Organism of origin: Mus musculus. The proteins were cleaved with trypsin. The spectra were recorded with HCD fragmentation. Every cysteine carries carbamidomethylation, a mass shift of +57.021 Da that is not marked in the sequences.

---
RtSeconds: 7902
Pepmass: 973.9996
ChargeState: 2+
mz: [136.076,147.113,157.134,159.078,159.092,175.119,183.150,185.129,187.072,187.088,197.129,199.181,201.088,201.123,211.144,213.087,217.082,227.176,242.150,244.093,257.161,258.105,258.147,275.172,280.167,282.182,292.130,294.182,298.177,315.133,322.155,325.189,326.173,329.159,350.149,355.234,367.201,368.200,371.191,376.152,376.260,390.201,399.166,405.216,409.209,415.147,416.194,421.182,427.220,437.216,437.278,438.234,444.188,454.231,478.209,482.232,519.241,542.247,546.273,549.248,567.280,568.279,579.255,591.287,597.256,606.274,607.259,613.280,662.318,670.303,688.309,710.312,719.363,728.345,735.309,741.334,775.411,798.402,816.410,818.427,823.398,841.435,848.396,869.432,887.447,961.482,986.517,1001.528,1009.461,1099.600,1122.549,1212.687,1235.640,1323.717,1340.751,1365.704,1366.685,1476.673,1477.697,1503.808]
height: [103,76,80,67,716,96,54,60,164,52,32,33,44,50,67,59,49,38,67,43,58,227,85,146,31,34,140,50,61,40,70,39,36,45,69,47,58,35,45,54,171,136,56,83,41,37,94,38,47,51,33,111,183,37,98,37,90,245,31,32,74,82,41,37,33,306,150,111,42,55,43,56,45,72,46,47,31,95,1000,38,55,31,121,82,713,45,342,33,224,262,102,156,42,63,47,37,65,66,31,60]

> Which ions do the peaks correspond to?
147.113 [y1 +K], 275.172 [y2 +Q], 390.201 [y3 +D], 519.241 [y4 +E], 606.274 [y5 +S], 719.363 [y6 +L], 816.410 [y7 +P], 887.447 [y8 +A], 986.517 [y9 +V], 1099.600 [y10 +L], 1212.687 [y11 +L], 1340.751 [y12 +Q], 1503.808 [y13 +Y], 187.072 [b2 +DA], 444.188 [b4 +AW], 735.309 [b6 +YQ], 848.396 [b7 +L], 961.482 [b8 +L], 257.161 [y2-18], 258.147 [y2-17], 798.402 [y7-18], 869.432 [y8-18], 1323.717 [b12-18], 159.078 [a2], 416.194 [a4], 183.150 [int PL-28], 199.181 [int LL-28], 201.123 [int LS], 211.144 [int PL], 217.082 [int SE], 227.176 [int LL], 242.150 [int QL], 244.093 [int DQ], 280.167 [int PLS-18], 282.182 [int APL], 292.130 [int YQ], 298.177 [int PLS], 322.155 [int WY-28], 329.159 [int AAW], 350.149 [int WY], 355.234 [int QLL], 405.216 [int YQL], 427.220 [int PLSE], 478.209 [int WYQ], 542.247 [int PLSED], 549.248 [int AWYQ], 670.303 [int PLSEDQ], 136.076 [Imm-Y], 159.092 [Imm-W]

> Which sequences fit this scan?
DAAWYQLLVAPLSEDQK
Confidence: almost certain

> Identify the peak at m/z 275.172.
m/z 275.172 is y2: the last 2 residues (QK), charge 1+.